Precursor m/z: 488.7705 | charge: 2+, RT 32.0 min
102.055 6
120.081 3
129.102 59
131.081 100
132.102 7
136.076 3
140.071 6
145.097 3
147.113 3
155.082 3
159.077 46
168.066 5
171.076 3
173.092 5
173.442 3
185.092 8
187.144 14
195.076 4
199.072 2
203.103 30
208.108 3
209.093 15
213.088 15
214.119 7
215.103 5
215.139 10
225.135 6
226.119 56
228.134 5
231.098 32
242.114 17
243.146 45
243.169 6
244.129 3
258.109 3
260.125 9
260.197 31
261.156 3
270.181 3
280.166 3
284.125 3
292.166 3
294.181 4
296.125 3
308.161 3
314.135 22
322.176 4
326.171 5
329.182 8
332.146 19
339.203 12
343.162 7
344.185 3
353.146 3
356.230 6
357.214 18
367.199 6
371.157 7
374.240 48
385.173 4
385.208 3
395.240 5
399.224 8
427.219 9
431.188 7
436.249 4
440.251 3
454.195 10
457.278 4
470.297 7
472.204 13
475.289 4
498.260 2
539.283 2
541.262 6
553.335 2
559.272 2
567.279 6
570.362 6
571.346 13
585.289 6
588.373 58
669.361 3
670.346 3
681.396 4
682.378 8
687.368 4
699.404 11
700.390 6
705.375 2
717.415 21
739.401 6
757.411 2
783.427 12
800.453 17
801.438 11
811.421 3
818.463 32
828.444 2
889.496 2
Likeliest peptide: SATETINKL (confident)
Modified residues: none
Precursor error: +2.8 ppm
Matched intensity: 65%
Backbone bonds with an ion: 7 of 8
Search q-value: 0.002
Organism: Homo sapiens
Precursor neutral mass: 975.526 Da
Ion assignments:
m/z 102.055: Imm-E
m/z 131.081: a2
m/z 132.102: y1
m/z 145.097: internal AT-CO
m/z 155.082: internal AT-H2O
m/z 159.077: b2
m/z 173.092: internal AT
m/z 187.144: internal TI-CO
m/z 203.103: internal TE-CO
m/z 213.088: internal TE-H2O
m/z 215.139: internal TI
m/z 228.134: internal IN
m/z 231.098: internal TE
m/z 242.114: b3-H2O
m/z 243.146: internal NK
m/z 243.169: y2-NH3
m/z 260.125: b3
m/z 260.197: y2
m/z 314.135: internal TET-H2O
m/z 329.182: internal TIN
m/z 332.146: internal TET
m/z 356.230: y3-H2O
m/z 357.214: y3-NH3
m/z 371.157: b4-H2O
m/z 374.240: y3
m/z 436.249: y8-H2O++
m/z 457.278: internal TINK
m/z 470.297: y4-NH3
m/z 472.204: b5-H2O
m/z 570.362: y5-H2O
m/z 571.346: y5-NH3
m/z 585.289: b6-H2O
m/z 588.373: y5
m/z 699.404: y6-H2O
m/z 700.390: y6-NH3
m/z 717.415: y6
m/z 800.453: y7-H2O
m/z 801.438: y7-NH3
m/z 818.463: y7
m/z 889.496: y8

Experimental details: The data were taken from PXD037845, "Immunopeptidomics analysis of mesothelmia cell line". Biological source: Homo sapiens. The peptides were not produced by a protease digestion step. Measurements were performed with Orbitrap Fusion as the instrument.